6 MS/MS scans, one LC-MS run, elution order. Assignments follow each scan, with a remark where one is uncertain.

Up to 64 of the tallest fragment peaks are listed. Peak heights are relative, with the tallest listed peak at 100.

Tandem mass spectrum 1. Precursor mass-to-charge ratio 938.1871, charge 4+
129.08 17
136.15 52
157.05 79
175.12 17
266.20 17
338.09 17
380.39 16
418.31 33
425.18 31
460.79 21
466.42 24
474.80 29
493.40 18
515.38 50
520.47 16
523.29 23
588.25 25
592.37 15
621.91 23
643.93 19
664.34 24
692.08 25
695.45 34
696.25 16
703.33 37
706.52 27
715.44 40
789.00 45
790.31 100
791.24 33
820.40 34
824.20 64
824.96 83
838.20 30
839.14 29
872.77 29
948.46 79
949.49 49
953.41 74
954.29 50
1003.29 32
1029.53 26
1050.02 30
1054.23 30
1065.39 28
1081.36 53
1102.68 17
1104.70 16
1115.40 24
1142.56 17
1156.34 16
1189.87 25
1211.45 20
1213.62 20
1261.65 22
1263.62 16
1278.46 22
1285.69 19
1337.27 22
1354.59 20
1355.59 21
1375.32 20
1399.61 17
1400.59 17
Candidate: KHQVVQDLPPAN(+0.98)TFVGTGDTTSTGSEQYSDYSYR (prob. 0.75); else KHQVVQDLPPANTFVGTGDTTSTGSEQYSDYSYR via the M+1 peak (prob. 0.05)
The 1 Da shift has two readings: isotope or deamidation.
Matched peaks, assuming the first:
| m/z | ion |
|---|---|
| 790.31 | y6 |
| 948.46 | b8 |
| 157.05 | y1-H2O |
| 953.41 | y7 |
| 1081.36 | y8 |
| 136.15 | Y immonium |
| 954.29 | y7 isotope |
| 949.49 | b8 isotope |
| 789.00 | b14++ |
| 715.44 | b13++ |
| 703.33 | y5 |
| 791.24 | y6 isotope |
| 418.31 | b7++ |
| 1003.29 | b19++ |
| 425.18 | y3 |
| 1054.23 | b20++ |
| 872.77 | y15++ |
| 474.80 | b8++ |
| 588.25 | y4 |
| 523.29 | b9++ |
| 1261.65 | b25-H2O++ |
| 1213.62 | b11 |
| 1354.59 | y11 |
| 1211.45 | y22++ |
| 493.40 | b4 |
| 1399.61 | b27++ |
| 1142.56 | b10 |
| 175.12 | y1 |
| 338.09 | y2 |
| 266.20 | b2 |
| 1104.70 | b21++ |
| 592.37 | b5 |

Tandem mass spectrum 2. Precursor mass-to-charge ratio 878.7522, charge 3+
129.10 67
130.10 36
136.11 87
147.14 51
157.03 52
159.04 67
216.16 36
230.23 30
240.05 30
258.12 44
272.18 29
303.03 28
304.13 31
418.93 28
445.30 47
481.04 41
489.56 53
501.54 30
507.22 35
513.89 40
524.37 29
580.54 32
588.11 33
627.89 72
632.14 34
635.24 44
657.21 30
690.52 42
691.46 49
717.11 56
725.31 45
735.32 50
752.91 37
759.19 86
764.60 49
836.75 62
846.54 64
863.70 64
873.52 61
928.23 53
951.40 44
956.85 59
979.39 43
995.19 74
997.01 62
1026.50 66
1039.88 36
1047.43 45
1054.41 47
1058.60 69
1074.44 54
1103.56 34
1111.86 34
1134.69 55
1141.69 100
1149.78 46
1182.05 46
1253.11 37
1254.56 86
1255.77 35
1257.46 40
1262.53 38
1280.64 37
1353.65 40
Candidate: KDQDTFTAASSQVLDFDEKTMQK via the M+1 peak (prob. 0.99)
Matched peaks:
| m/z | ion |
|---|---|
| 1141.69 | y9 |
| 1254.56 | y10 |
| 129.10 | y1-H2O |
| 1026.50 | y8 |
| 1074.44 | y19++ |
| 147.14 | y1 |
| 735.32 | b6 |
| 764.60 | y6 |
| 635.24 | y5 |
| 690.52 | b13++ |
| 1353.65 | y11 |
| 1280.64 | b12 |
| 1253.11 | y22++ |
| 216.16 | a2 |
| 507.22 | y4 |
| 588.11 | b5 |
| 524.37 | b10-H2O++ |
| 418.93 | b7++ |

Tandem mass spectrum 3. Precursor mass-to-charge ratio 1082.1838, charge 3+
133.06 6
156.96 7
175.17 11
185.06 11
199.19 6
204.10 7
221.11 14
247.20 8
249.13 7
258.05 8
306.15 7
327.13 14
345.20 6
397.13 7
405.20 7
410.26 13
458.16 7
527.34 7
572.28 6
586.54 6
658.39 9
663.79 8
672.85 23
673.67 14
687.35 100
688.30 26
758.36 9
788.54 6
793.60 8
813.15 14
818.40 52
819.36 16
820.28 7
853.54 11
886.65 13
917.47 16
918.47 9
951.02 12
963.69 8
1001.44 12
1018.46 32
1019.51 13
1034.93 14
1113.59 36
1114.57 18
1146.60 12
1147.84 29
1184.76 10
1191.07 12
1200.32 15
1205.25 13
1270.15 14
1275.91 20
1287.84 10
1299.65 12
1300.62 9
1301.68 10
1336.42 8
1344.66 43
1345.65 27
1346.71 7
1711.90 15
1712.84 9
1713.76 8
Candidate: AADGPGDRFIIGESQ(+0.98)AGEQPTQTVMPGQVMR (prob. 0.35); else AADGPGDRFIIGESQAGEQ(+0.98)PTQTVMPGQVMR (prob. 0.20); else AADGPGDR(+0.98)FIIGESQAGEQPTQTVMPGQVMR (prob. 0.05)
The peaks do not settle the modification site.
Matched peaks, assuming the first:
| m/z | ion |
|---|---|
| 687.35 | y6 |
| 818.40 | y7 |
| 1344.66 | y12 |
| 1113.59 | b11 |
| 1018.46 | y9 |
| 1345.65 | y12 isotope |
| 688.30 | y6 isotope |
| 672.85 | y12++ |
| 1114.57 | b11 isotope |
| 819.36 | y7 isotope |
| 917.47 | y8 |
| 1034.93 | y29+++ |
| 1205.25 | b24-H2O++ |
| 1019.51 | y9 isotope |
| 1299.65 | b13 |
| 951.02 | b19++ |
| 1146.60 | y10 |
| 1001.44 | y9-NH3 |
| 175.17 | y1 |
| 1300.62 | b13 isotope |
| 918.47 | y8 isotope |
| 758.36 | b15++ |
| 258.05 | b3 |
| 405.20 | y3 |
| 306.15 | y2 |
| 572.28 | y5-H2O |

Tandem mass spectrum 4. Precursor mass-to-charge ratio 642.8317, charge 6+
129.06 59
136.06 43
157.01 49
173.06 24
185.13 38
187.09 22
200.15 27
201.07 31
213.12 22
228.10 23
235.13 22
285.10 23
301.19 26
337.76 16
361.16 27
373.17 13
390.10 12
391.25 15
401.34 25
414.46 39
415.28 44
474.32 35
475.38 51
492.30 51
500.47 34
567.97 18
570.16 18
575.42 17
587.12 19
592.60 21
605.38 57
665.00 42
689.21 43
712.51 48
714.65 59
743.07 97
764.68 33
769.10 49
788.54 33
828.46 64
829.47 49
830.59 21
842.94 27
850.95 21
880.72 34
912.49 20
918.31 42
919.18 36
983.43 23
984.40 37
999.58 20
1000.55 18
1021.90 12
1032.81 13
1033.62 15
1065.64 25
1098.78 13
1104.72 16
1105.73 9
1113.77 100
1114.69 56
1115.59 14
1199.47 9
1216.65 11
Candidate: KYVTLSSNGFLLYHPSINDYIHSTHGKEMDLLR via the M+3 peak (prob. 0.90); else KYVTLSSN(+0.98)GFLLYHPSINDYIHSTHGKEMDLLR via the M+2 peak (prob. 0.05)
The 1 Da shift has two readings: isotope or deamidation.
Matched peaks, assuming the first:
| m/z | ion |
|---|---|
| 1113.77 | y19++ |
| 743.07 | y19+++ |
| 605.38 | b5 |
| 492.30 | b4 |
| 157.01 | y1-H2O |
| 769.10 | y13++ |
| 712.51 | y12++ |
| 136.06 | Y immonium |
| 474.32 | b4-H2O |
| 880.72 | y22+++ |
| 788.54 | y20+++ |
| 842.94 | y21+++ |
| 401.34 | y3 |
| 1104.72 | y19-H2O++ |
| 391.25 | b3 |
| 373.17 | b3-H2O |
| 1098.78 | y9 |
| 1021.90 | y17++ |
| 390.10 | b7++ |
| 1199.47 | y10 |

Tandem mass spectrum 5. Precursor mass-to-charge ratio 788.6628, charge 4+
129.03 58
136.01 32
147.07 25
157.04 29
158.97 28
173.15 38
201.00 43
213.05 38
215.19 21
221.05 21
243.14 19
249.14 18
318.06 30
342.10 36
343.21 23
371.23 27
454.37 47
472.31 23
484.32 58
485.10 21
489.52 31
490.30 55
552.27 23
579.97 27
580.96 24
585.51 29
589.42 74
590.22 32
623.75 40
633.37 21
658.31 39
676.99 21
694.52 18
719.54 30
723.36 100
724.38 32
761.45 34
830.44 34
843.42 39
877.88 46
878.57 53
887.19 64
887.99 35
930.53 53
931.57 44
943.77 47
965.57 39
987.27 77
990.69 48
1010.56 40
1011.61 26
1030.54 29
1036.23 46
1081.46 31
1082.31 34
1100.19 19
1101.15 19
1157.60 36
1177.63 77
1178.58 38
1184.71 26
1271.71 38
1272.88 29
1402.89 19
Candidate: LEKIPIERESELTFSLSPDELGTSSIMK via the M+2 peak (prob. 0.99)
Matched peaks:
| m/z | ion |
|---|---|
| 723.36 | y7 |
| 987.27 | b17++ |
| 1177.63 | y11 |
| 887.19 | b15++ |
| 484.32 | b4 |
| 490.30 | b8++ |
| 943.77 | b16++ |
| 843.42 | b14++ |
| 965.57 | y9 |
| 1178.58 | y11 isotope |
| 1157.60 | b20++ |
| 724.38 | y7 isotope |
| 719.54 | b12++ |
| 371.23 | b3 |
| 147.07 | y1 |
| 215.19 | a2 |
| 243.14 | b2 |
| 694.52 | b6 |

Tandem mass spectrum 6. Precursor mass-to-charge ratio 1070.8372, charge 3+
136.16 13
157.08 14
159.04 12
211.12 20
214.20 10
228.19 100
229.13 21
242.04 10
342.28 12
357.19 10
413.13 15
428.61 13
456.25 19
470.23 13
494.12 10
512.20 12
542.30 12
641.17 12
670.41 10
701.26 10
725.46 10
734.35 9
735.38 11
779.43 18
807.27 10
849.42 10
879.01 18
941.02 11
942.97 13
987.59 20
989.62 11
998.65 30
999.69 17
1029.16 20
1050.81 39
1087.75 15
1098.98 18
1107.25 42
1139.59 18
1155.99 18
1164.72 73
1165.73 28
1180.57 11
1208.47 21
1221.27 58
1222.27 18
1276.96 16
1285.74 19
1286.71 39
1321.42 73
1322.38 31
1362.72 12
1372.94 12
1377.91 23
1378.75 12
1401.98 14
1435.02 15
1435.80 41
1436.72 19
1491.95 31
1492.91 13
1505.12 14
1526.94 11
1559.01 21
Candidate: VQLDLAEIDLSQGAAQWYDLMDDRDKGGS via the M+1 peak (prob. 0.45); else VQLDLAEIDLSQ(+0.98)GAAQWYDLMDDRDKGGS (prob. 0.10); else VQ(+0.98)LDLAEIDLSQGAAQWYDLMDDRDKGGS (prob. 0.10)
Matched peaks, assuming the first:
| m/z | ion |
|---|---|
| 228.19 | b2 |
| 1321.42 | y24++ |
| 1164.72 | y21++ |
| 1221.27 | y22++ |
| 1107.25 | y20++ |
| 1050.81 | y19++ |
| 1491.95 | y27++ |
| 1377.91 | y25++ |
| 1208.47 | y11 |
| 211.12 | b2-NH3 |
| 456.25 | b4 |
| 1285.74 | y23++ |
| 879.01 | y15++ |
| 779.43 | y13++ |
| 1435.02 | y26++ |
| 942.97 | y17++ |
| 136.16 | Y immonium |
| 159.04 | W immonium |
| 1180.57 | b11-NH3 |
| 849.42 | y8 |
| 734.35 | y7 |

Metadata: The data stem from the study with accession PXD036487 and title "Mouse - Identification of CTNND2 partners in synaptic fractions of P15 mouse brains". The sample was obtained from Mus musculus. Brain subcellular fractionation gave CHAPS-solubilised synaptic membranes; co-IP used anti-CTNND2 or IgG cross-linked to protein G magnetic beads; on-bead trypsin/LysC digestion; C18 StageTip desalting; LC-MS/MS on an Orbitrap Fusion. The protein sample was treated with trypsin for digestion. Measured on Orbitrap Fusion (HCD). Low-resolution MS/MS; allow 0.5 m/z on fragment masses.